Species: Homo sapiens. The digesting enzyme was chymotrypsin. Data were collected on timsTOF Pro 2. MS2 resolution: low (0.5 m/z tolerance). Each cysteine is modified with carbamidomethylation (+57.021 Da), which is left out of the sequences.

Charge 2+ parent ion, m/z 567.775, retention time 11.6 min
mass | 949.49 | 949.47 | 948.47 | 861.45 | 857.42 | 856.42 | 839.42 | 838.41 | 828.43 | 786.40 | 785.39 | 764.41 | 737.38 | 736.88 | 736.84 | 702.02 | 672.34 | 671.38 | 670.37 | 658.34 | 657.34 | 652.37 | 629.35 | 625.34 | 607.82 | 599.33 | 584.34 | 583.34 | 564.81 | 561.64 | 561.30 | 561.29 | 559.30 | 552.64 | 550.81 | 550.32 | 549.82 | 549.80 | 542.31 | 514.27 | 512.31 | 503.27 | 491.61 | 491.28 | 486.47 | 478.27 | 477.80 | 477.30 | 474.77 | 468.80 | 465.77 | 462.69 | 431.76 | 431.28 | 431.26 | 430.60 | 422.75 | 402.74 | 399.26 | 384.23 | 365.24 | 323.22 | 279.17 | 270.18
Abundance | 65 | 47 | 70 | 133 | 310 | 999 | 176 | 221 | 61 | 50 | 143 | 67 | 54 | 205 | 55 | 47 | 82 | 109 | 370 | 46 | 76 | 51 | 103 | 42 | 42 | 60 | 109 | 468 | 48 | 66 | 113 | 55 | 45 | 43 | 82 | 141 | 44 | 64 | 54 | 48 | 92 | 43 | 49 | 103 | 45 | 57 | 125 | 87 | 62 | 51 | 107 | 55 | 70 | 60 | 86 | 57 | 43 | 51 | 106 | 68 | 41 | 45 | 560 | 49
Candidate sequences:
1. ADSPSKAGAAPY - 99%
PTMs: none | Bond coverage: 7 of 11 | Protein: Adenylyl cyclase-associated protein 1 (CAP1, Q01518) | Residues: 32-43 | Species: Homo sapiens | Order not fixed by the main ion series: A1-D2, S5-A7, G8-A9
Peak annotations:
mz,ion
279.17,y2
431.26,y9 2+
465.77,y10-H2O 2+
474.77,y10 2+
477.30,b11 2+
478.27,y5
629.35,a7
657.34,b7
764.41,y8
785.39,b9
786.40,b9 isotope
828.43,a10
838.41,b10-H2O
856.42,b10
857.42,b10 isotope
861.45,y9
948.47,y10
949.47,y10 isotope